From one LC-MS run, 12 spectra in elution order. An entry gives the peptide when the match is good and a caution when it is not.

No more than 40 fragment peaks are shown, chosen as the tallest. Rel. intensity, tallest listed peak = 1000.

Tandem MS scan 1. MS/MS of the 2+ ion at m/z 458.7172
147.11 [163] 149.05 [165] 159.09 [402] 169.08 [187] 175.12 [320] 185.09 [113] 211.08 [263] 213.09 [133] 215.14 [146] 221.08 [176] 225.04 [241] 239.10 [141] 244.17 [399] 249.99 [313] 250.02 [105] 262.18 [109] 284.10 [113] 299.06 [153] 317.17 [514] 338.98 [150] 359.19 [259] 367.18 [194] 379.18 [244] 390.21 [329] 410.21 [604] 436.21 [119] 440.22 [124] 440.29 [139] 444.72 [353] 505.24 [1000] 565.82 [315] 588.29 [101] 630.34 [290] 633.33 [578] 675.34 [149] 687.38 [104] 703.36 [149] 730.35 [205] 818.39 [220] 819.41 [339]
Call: D(-h2o)WKDASGR
How sure: 90%
Other contenders: n/a
Share of listed intensity explained: 41%
Measured neutral mass: 915.420 Da
Assigned peaks:
* 159.09 = imm(W)
* 175.12 = y1+
* 284.10 = b2+
* 317.17 = y6++
* 390.21 = y4+
* 410.21 = y7++
* 505.24 = y5+
* 633.33 = y6+
* 819.41 = y7+

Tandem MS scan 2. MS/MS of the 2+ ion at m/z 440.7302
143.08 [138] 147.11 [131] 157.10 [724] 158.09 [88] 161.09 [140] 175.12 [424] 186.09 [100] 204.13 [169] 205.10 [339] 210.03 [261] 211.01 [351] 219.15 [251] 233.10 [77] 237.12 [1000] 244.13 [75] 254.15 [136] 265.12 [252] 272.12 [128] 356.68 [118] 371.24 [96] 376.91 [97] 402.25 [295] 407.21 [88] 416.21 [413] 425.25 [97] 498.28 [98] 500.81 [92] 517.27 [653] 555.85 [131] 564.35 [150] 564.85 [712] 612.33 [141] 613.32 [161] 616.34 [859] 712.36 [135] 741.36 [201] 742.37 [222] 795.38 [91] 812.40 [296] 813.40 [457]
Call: PAPEDPVR
How sure: 35%
Other contenders: n/a
Measured neutral mass: 879.446 Da
Assigned peaks:
* 158.09 = y1-NH3+
* 175.12 = y1+
* 356.68 = y6++
* 371.24 = y3+
* 712.36 = y6+

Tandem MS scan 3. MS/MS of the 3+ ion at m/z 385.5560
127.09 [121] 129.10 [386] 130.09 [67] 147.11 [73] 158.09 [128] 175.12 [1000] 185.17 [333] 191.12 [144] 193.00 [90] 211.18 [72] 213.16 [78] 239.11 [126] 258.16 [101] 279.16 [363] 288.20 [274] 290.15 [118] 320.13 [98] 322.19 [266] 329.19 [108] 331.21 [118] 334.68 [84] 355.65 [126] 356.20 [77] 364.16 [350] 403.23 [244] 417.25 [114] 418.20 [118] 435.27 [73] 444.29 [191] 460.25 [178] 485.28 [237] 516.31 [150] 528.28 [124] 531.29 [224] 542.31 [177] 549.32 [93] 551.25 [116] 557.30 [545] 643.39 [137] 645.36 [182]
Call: AE(-h2o)AKKELLDR
How sure: 85%
Other contenders: n/a
Share of listed intensity explained: 26%
Measured neutral mass: 1153.646 Da
Assigned peaks:
* 158.09 = y1-NH3+
* 175.12 = y1+
* 290.15 = y2+
* 403.23 = y3+
* 516.31 = y4+
* 542.31 = y9++
* 645.36 = y5+

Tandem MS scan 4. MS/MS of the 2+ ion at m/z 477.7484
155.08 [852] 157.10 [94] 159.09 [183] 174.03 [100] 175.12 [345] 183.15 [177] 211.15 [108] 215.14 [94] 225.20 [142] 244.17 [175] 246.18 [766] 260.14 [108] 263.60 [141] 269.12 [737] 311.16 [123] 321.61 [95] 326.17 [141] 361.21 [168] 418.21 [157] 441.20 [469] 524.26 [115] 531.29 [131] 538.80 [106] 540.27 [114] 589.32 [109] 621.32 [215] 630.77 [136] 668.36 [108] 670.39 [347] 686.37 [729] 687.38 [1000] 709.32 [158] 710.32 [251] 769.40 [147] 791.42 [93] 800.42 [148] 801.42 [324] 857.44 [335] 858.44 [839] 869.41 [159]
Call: PGNPLDDVK
How sure: 99%
Other contenders: n/a
Share of listed intensity explained: 45%
Measured neutral mass: 953.482 Da
Specificity: one end was not made by the enzyme
Assigned peaks:
* 155.08 = b2+
* 246.18 = y2+
* 269.12 = b3+
* 326.17 = internal PLD
* 361.21 = y3+
* 441.20 = internal PLDD
* 540.27 = internal PLDDV
* 589.32 = y5+
* 668.36 = y6-H2O+
* 686.37 = y6+
* 709.32 = b7+
* 800.42 = y7+
* 857.44 = y8+

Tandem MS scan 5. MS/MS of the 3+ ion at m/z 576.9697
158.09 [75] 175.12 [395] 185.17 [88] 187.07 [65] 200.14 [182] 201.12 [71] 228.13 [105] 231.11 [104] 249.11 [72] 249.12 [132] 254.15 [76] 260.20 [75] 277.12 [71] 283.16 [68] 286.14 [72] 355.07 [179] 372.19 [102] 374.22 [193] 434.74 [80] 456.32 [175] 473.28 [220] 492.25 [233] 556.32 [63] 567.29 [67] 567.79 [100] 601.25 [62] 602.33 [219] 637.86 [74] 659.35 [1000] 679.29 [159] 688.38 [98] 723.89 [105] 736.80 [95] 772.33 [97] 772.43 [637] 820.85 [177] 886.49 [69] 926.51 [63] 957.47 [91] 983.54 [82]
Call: EFLE(-h2o)EQAKIGEVAQR
How sure: 40%
Other contenders: EFLEE(-h2o)QAKIGEVAQR - 40%
Measured neutral mass: 1727.887 Da
Assigned peaks (top candidate):
* 158.09 = y1-NH3+
* 175.12 = y1+
* 187.07 = internal GE
* 200.14 = internal AK
* 249.12 = a2+
* 277.12 = b2+
* 286.14 = internal GEV
* 372.19 = b3-H2O+
* 374.22 = y3+
* 473.28 = y4+
* 602.33 = y5+
* 659.35 = y6+
* 772.43 = y7+
* 957.47 = b8+

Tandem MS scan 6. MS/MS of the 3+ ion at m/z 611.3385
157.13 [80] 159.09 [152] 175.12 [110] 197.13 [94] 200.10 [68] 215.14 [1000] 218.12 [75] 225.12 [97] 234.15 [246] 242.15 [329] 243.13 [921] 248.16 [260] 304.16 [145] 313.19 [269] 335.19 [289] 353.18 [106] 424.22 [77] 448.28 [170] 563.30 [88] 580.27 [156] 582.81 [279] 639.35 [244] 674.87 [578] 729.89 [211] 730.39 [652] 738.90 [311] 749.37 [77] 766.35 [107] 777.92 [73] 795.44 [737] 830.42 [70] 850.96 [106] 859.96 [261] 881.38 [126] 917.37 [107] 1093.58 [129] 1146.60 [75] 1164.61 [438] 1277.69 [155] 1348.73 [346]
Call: none found
Measured neutral mass: 1830.994 Da

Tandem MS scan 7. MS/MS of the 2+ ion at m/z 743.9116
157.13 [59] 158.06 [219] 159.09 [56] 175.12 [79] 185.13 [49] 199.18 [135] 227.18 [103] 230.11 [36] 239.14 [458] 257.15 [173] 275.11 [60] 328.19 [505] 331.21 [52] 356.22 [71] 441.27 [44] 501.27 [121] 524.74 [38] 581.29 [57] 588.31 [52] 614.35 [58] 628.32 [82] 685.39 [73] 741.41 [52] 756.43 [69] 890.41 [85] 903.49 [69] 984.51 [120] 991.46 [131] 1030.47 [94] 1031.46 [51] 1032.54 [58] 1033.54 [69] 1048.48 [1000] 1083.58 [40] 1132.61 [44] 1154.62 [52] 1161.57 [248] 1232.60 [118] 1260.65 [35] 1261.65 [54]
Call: LLEVEFAALE(-h2o)DKK
How sure: 40%
Other contenders: LLEVEFAALED(-h2o)KK - 25%
Measured neutral mass: 1485.809 Da
Assigned peaks (top candidate):
* 199.18 = a2+
* 227.18 = b2+
* 356.22 = b3+
* 501.27 = y4+
* 614.35 = y5+
* 685.39 = y6+
* 756.43 = y7+
* 903.49 = y8+
* 1032.54 = y9+
* 1033.54 = y9+ isotope
* 1260.65 = y11+

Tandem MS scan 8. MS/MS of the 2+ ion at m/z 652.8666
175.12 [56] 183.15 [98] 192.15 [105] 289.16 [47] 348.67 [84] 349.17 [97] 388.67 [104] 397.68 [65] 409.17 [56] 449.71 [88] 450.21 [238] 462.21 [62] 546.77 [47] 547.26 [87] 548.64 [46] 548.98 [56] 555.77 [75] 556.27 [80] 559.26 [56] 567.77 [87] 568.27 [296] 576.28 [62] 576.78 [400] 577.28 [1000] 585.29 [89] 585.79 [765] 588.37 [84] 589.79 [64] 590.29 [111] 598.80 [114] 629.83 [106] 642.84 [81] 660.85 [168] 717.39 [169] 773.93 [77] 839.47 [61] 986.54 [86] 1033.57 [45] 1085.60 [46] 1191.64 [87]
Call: IGTNW(diox)ITNLLK
How sure: 35%
Other contenders: n/a
Measured neutral mass: 1303.719 Da
Assigned peaks:
* 588.37 = y5+
* 1033.57 = y8+
* 1191.64 = y10+

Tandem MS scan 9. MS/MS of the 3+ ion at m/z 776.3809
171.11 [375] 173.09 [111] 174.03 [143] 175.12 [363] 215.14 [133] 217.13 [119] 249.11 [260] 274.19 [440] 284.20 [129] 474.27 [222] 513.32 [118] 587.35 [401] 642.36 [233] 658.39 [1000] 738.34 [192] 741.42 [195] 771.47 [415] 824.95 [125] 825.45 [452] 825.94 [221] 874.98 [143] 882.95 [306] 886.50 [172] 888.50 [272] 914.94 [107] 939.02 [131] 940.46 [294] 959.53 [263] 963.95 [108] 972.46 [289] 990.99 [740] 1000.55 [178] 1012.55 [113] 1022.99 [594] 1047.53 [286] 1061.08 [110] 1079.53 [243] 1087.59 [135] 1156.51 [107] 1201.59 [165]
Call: FGGGGPFGGGGLAADGAAFVEALGPR, carrying a sodium ion in place of a proton (+21.982 Da) at an undetermined site
How sure: 40%
Other contenders: n/a
Measured neutral mass: 2326.121 Da
Assigned peaks:
* 175.12 = y1+
* 513.32 = y5+
* 642.36 = y6+
* 741.42 = y7+
* 888.50 = y8+
* 959.53 = y9+
* 1012.55 = y10-H2O+
* 1087.59 = y11+

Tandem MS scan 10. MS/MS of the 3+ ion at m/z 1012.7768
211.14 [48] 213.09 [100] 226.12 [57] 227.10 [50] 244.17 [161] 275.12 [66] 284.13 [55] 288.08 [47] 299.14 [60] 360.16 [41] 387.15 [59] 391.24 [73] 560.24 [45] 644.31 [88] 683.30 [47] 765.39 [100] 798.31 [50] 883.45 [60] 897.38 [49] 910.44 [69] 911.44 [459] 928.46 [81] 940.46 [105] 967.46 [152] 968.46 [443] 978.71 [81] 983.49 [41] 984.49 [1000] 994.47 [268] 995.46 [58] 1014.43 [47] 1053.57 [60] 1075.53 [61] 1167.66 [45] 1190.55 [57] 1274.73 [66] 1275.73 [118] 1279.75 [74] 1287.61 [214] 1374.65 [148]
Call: YYENLAEMYVGDDVSPDFYGW(diox)VFPK
How sure: 40%
Other contenders: n/a
Measured neutral mass: 3035.309 Da
Assigned peaks:
* 244.17 = y2+
* 288.08 = internal GDD
* 299.14 = a2+
* 360.16 = internal PDF
* 387.15 = internal VGDD
* 391.24 = y3+
* 644.31 = y10++
* 683.30 = b5+
* 765.39 = y6+
* 798.31 = internal PDFYGW(diox)
* 911.44 = y7-NH3+
* 928.46 = y7+
* 1014.43 = b8+
* 1075.53 = y8+
* 1190.55 = y9+
* 1287.61 = y10+
* 1374.65 = y11+

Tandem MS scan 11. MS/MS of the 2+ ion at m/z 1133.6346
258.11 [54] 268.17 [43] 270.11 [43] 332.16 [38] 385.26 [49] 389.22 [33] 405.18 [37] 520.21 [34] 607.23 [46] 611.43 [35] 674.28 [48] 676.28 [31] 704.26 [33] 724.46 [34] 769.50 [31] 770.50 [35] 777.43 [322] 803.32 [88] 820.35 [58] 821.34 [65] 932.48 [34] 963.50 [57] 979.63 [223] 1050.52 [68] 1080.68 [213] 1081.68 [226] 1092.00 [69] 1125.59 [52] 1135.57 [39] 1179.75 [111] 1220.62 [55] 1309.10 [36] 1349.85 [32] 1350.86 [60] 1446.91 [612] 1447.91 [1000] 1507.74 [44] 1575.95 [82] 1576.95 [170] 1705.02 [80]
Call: VNSDFQEPGLVTPLGTLLRPL
How sure: 90%
Other contenders: n/a
Share of listed intensity explained: 66%
Measured neutral mass: 2265.255 Da
Specificity: one end was not made by the enzyme
Assigned peaks:
* 268.17 = internal PGL
* 385.26 = y3+
* 405.18 = internal FQE
* 520.21 = internal DFQE
* 611.43 = y5+
* 674.28 = b6-NH3+
* 769.50 = y7+
* 803.32 = b7-NH3+
* 820.35 = b7+
* 979.63 = y9+
* 1080.68 = y10+
* 1081.68 = y10+ isotope
* 1179.75 = y11+
* 1349.85 = y13+
* 1446.91 = y14+
* 1447.91 = y14+ isotope
* 1575.95 = y15+

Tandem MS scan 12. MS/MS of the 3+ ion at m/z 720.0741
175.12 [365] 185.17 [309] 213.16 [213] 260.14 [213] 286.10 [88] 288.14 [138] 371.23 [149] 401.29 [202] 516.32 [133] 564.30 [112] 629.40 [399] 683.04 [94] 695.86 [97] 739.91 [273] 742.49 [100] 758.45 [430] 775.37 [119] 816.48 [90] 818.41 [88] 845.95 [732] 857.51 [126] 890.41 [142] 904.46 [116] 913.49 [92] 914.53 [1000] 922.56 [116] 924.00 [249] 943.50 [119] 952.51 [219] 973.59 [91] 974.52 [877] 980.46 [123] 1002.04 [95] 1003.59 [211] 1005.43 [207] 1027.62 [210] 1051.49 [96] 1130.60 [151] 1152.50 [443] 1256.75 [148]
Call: EANPLGHVLQALGVELDLIR via the M+1 peak
How sure: 90%
Other contenders: n/a
Share of listed intensity explained: 35%
Measured neutral mass: 2157.200 Da (M+1 peak)
Assigned peaks:
* 175.12 = y1+
* 401.29 = y3+
* 516.32 = y4+
* 629.40 = y5+
* 758.45 = y6+
* 818.41 = b8+
* 857.51 = y7+
* 913.49 = b9-H2O+
* 914.53 = y8+
* 1027.62 = y9+
* 1130.60 = b11+

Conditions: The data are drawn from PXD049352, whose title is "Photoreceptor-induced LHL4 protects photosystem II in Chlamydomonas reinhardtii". This sample is of Chlamydomonas reinhardtii origin. The protease here was trypsin. Spectra from Orbitrap Exploris 480.